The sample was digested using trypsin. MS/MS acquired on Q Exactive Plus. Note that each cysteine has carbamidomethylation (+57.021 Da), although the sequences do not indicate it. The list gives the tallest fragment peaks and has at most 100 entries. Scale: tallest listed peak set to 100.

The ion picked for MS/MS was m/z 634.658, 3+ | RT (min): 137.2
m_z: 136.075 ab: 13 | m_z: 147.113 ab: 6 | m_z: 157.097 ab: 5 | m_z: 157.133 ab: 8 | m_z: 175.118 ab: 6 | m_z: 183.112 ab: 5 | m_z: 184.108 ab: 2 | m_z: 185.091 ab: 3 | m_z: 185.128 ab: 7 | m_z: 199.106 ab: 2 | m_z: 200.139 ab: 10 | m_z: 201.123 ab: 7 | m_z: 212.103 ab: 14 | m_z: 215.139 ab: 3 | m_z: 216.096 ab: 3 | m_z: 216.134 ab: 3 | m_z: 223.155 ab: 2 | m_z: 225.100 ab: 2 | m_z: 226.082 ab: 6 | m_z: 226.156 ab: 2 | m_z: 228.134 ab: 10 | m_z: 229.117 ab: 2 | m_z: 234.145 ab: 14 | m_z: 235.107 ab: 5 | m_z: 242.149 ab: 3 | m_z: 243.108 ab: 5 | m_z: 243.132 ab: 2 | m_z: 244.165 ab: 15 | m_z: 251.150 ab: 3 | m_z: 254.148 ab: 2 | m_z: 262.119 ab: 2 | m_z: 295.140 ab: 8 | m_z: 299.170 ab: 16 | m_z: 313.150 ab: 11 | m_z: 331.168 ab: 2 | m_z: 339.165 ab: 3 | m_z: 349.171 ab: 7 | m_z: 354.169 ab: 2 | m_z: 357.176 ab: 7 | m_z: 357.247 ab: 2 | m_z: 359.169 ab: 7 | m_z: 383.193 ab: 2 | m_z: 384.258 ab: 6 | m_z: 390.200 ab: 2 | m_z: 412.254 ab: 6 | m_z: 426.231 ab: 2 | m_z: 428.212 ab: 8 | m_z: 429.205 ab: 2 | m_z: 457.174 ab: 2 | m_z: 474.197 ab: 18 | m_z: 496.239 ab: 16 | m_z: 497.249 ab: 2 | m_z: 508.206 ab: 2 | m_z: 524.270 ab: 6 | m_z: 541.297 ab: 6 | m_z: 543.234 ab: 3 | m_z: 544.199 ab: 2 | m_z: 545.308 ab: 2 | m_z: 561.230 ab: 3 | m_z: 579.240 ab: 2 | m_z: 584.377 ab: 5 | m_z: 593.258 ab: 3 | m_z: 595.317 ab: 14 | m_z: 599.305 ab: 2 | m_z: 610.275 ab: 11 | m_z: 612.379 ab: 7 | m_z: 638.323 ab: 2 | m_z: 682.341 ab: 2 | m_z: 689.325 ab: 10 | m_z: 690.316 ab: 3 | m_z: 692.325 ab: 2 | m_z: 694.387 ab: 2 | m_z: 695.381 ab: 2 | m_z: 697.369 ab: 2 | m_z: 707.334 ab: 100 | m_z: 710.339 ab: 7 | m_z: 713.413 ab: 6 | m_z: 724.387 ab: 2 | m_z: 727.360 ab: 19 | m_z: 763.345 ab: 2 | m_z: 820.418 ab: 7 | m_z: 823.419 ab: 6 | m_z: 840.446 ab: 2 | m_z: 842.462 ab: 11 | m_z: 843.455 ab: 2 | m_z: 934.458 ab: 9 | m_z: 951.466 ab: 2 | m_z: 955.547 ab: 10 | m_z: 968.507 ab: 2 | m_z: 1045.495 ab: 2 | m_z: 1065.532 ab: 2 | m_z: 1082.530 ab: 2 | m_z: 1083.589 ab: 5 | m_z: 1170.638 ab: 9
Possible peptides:
1) LANLEADLQNIPNFDSK - 0.99
Modified residues: none
Molecular formula: C83H132N22O29
Monoisotopic mass: 1900.9531 Da
Matched intensity: 64%
Cleavages seen: 14 of 16
Taxon: Plasmodium berghei
Fragment annotation: y1 = 147.113 | y2 = 234.145 | y3 = 349.171 | y4 = 496.239 | y5 = 610.275 | y6 = 707.334 | y6(2+) = 354.169 | y7 = 820.418 | y8 = 934.458 | b2 = 185.128 | b3 = 299.170 | b4 = 412.254 | b5 = 541.297 | b7 = 727.360 | b8 = 840.446 | b9 = 968.507 | y2-H2O = 216.134 | y5-NH3 = 593.258 | y6-H2O = 689.325 | y9-NH3 = 1045.495 | b5-NH3 = 524.270 | b7-NH3 = 710.339 | b8-NH3 = 823.419 | a2 = 157.133 | a4 = 384.258 | internal-PN-CO = 184.108 | internal-NL-CO = 200.139 | internal-DL-CO = 201.123 | internal-PN = 212.103 | internal-LE-CO = 215.139 | internal-NL = 228.134 | internal-DL = 229.117 | internal-LQ = 242.149 | internal-QN = 243.108 | internal-LE = 243.132 | internal-NF = 262.119 | internal-NLE-H2O = 339.165 | internal-NLE = 357.176 | internal-PNF = 359.169 | internal-ANLE = 428.212 | internal-PNFD = 474.197 | internal-PNFDS = 561.230